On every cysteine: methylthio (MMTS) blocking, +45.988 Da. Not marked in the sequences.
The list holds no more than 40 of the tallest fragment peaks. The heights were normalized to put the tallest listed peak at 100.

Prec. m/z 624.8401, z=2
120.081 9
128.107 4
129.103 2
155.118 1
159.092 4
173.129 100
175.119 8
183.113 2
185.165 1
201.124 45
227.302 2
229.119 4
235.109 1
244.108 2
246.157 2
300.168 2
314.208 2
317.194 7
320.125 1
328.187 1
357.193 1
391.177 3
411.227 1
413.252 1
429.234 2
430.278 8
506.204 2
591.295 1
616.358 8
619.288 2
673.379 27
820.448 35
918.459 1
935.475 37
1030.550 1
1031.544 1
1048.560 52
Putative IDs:
1. TVLDFGWIAAR, almost certain
Calculated mass: 1247.6663 Da | Bond coverage: 9 of 10 | Precursor neutral mass: 1247.666 Da | Stretches of unproven order: T1-V2
Peak annotations: y1 175.119, y2 246.157, y3 317.194, y4 430.278, y5 616.358, y6 673.379, y7 820.448, y8 935.475, y9 1048.560, b2 201.124, b3 314.208, b4 429.234, y3-NH3 300.168, y4-NH3 413.252, y9-H2O 1030.550, b2-H2O 183.113, b4-H2O 411.227, a2 173.129, int. LD 229.119, int. GW 244.108, int. DFG 320.125, int. VLD 328.187, int. GWI 357.193, int. FGW 391.177, int. DFGW 506.204, Imm-F 120.081, Imm-W 159.092

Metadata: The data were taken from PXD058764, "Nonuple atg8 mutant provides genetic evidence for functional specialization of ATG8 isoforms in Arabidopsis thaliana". Species of origin: Arabidopsis thaliana. The sample: strain: Col-0; material: seedlings, 7-day-old; extract: streptavidin pull-down of biotinylated proteins, on-bead trypsin digest. The protease used was trypsin. Precursors were fragmented using HCD; instrument: Orbitrap Exploris 480.